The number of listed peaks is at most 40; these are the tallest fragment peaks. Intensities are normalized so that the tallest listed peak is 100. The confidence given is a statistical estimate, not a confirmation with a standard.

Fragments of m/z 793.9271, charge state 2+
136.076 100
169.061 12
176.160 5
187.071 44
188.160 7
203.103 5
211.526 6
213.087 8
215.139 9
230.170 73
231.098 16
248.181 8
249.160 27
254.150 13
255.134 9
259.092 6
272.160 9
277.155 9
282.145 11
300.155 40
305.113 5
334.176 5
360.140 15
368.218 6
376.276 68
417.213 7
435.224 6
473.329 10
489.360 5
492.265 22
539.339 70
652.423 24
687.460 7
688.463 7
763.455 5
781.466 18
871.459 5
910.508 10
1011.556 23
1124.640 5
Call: EGLYITEEIYK(tmt) (near certain)
PTMs: a TMT 6/10/11-plex tag on K11; Molecular formula: C71[13C]4H116N13[15N]O23; Calculated mass: 1585.8442 Da; Precursor error: -2.9 ppm; Bond coverage: 9 of 10; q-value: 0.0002; Measured neutral mass: 1585.840 Da; Order not shown by the fragments: E1-G2
Annotation:
136.076 100 Imm-Y
169.061 12 b2-H2O
176.160 5 ?
187.071 44 b2
188.160 7 ?
203.103 5 TE-CO internal
211.526 6 ?
213.087 8 TE-H2O internal
215.139 9 IT internal
230.170 73 whole tag
231.098 16 TE internal
248.181 8 ?
249.160 27 LY-CO internal
254.150 13 ?
255.134 9 ?
259.092 6 EE internal
272.160 9 a3
277.155 9 LY internal
282.145 11 b3-H2O
300.155 40 b3
305.113 5 ?
334.176 5 GLY internal
360.140 15 TEE internal
368.218 6 ?
376.276 68 y1
417.213 7 ?
435.224 6 ?
473.329 10 ?
489.360 5 ?
492.265 22 ?
539.339 70 y2
652.423 24 y3
687.460 7 ?
688.463 7 ?
763.455 5 y4-H2O
781.466 18 y4
871.459 5 ?
910.508 10 y5
1011.556 23 y6
1124.640 5 y7

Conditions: Species of origin: Mus musculus. The protease here was trypsin. Instrument = Q Exactive HF.